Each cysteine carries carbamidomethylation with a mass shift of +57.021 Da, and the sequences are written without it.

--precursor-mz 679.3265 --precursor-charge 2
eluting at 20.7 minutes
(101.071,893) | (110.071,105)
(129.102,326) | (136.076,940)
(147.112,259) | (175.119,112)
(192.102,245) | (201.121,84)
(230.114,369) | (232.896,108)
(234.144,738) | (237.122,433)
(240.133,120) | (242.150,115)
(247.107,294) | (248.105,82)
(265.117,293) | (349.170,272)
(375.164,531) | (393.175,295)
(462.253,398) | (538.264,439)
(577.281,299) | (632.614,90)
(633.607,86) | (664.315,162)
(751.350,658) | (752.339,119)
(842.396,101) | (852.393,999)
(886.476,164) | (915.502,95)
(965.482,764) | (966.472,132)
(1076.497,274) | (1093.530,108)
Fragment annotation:
101.071	imm. Q
129.102	y1-H2O
136.076	imm. Y
147.112	y1
230.114	int(TQ)
234.144	y2
237.122	a2
242.150	int(QL)
247.107	b2-H2O
265.117	b2
349.170	y3
375.164	b3-H2O
393.175	b3
462.253	y4
538.264	y10-H2O++
577.281	y5
664.315	y6
751.350	y7
852.393	y8
965.482	y9
1076.497	y10-NH3
1093.530	y10
ID: YTQLTSSN[Deamidated]LDSK
Probability: 0.99
Monoisotopic mass: 1356.6409 Da; Mass error: -1.8 ppm; Bond coverage: 10 of 11; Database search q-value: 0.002; Neutral mass: 1356.638 Da

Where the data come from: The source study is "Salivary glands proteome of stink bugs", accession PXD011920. Recorded for this sample: material: salivary glands (mature females); extract: soluble protein, trypsin digest. Protease: trypsin. The experiment used Q Exactive Plus as its mass spectrometer.